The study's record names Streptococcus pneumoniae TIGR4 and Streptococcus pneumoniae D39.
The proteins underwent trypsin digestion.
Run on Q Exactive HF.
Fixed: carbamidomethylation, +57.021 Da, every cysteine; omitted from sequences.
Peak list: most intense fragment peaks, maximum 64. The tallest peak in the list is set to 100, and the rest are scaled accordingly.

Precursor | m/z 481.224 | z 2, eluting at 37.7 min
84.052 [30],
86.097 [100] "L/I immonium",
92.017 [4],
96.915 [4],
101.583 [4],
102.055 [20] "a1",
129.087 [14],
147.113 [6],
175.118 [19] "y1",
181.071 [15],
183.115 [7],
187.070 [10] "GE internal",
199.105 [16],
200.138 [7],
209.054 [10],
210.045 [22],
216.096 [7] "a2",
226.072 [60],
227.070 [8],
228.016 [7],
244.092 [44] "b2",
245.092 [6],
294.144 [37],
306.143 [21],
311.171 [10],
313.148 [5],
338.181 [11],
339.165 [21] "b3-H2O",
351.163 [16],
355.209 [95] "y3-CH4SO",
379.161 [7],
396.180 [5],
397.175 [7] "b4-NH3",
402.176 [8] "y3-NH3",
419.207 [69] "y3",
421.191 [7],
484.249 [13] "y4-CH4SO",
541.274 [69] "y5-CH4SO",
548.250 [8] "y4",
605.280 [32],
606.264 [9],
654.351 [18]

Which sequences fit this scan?
ENLGEPM[+15.9949]R (99%)

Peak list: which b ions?
b2.

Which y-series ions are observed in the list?
y1, y3 and y4.